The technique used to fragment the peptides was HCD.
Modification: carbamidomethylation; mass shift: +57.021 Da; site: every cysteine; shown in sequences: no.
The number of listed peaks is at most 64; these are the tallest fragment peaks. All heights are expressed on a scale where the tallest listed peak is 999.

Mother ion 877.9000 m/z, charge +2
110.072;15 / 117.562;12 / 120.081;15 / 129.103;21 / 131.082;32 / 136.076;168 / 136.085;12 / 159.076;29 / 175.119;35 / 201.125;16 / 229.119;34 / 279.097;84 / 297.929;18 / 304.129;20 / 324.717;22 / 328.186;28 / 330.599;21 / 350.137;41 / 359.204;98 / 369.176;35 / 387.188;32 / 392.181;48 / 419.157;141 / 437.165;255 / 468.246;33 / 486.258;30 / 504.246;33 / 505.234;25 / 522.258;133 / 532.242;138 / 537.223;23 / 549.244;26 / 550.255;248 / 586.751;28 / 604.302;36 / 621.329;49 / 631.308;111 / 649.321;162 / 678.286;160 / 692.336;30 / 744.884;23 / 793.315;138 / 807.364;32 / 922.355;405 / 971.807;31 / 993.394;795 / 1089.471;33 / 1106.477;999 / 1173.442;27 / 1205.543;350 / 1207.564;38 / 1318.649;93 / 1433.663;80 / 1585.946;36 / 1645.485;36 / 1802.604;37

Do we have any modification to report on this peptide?
None.

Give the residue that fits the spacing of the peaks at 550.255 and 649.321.
The spacing of 99.066 matches valine (V), whose residue mass is 99.068.

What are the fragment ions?
ion	m/z
a2	131.082
immonium Y	136.076
b2	159.076
y1	175.119
int. DL-28	201.125
int. DL	229.119
int. YD	279.097
b3-18	304.129
int. DLV	328.186
int. AYD	350.137
int. YDL	392.181
b4-18	419.157
b4	437.165
a5	522.258
b5-18	532.242
y4	549.244
b5	550.255
b6-18	631.308
b6	649.321
y5	678.286
y6	793.315
y7	922.355
y8	993.394
y9	1106.477
y10	1205.543
y12	1433.663

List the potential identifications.
SAYDLVLAEDEEMNR - high

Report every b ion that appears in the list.
b2, b4, b5 and b6.

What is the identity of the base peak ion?
The signal at m/z 1106.477 corresponds to y9, namely the last 9 residues (LAEDEEMNR), charge 1+.

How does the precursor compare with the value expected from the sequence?
Error +1.5 ppm vs. calculated m/z 877.8987.

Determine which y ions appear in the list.
y1, y4, y5, y6, y7, y8, y9, y10 and y12.